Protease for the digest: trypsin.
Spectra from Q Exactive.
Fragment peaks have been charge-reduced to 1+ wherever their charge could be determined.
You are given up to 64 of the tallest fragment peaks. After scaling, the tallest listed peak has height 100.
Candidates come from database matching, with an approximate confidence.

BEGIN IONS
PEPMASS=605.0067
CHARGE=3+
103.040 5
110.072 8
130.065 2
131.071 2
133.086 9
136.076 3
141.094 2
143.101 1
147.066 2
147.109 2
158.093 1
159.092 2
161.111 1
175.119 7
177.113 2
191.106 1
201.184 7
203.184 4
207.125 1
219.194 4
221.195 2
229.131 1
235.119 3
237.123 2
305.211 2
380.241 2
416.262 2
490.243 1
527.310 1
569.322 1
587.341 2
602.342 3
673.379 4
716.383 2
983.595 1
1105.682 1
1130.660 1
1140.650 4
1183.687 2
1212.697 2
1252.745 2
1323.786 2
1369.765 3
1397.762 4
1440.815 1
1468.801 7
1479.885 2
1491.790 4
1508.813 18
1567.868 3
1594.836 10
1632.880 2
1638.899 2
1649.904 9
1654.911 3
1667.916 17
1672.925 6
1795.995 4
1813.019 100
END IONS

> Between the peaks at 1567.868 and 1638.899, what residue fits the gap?
The gap comes to 71.031. The residue that fits is alanine (A), residue mass 71.037.

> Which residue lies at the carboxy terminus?
R (arginine).

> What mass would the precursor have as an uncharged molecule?
The neutral mass is 1811.998 Da, from (m/z − 1.00728) × 3.

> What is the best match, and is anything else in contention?
1. FGERAFK(itraq8)AWAVAR (confident)

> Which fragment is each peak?
158.093 y1-NH3 | 159.092 immonium W | 175.119 y1 | 229.131 y2-NH3 | 305.211 intact tag | 416.262 y4 | 490.243 b4 | 602.342 y5 | 673.379 y6 | 1105.682 y7 | 1140.650 b7 | 1252.745 y8 | 1323.786 y9 | 1369.765 a9 | 1397.762 b9 | 1440.815 a10 | 1468.801 b10 | 1479.885 y10 | 1567.868 b11 | 1638.899 b12 | 1813.019 precursor

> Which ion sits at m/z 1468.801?
m/z 1468.801 is due to b10, that is, the first 10 residues (FGERAFKAWA), charge 1+.